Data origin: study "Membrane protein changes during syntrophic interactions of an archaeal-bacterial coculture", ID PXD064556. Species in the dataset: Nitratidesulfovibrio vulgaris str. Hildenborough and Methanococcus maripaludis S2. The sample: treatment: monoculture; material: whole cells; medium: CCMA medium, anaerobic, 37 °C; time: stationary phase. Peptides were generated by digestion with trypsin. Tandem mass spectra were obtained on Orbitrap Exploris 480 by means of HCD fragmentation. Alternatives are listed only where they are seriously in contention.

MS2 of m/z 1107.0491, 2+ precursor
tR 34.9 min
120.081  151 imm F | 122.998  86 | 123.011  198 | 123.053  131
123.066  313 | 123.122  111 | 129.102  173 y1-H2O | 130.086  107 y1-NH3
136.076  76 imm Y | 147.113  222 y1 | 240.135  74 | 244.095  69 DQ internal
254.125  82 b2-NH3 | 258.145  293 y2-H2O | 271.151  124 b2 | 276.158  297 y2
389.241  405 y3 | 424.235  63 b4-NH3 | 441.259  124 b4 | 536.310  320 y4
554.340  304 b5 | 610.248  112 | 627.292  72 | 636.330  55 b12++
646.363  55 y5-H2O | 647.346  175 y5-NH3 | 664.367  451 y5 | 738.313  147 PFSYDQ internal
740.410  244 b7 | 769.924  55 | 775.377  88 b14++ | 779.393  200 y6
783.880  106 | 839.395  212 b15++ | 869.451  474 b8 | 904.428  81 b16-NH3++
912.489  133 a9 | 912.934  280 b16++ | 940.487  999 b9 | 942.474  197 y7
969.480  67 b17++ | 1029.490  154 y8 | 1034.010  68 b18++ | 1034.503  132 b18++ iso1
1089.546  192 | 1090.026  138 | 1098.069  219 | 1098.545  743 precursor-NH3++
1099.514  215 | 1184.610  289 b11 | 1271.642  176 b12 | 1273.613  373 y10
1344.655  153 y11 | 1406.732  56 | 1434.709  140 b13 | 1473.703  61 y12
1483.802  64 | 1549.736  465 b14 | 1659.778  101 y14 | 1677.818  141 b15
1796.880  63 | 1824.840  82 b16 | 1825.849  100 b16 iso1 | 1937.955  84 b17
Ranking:
1. NRGLIGEEAPFSYDQFLEK (99%)
Mods: none; Mass error: +1.6 ppm; Matched intensity: 82%; Cleavages seen: 14 of 18; Source protein: Small ribosomal subunit protein uS2 (rps2, Q6LZG2); Taxon: Methanococcus maripaludis; Observed mass: 2212.084 Da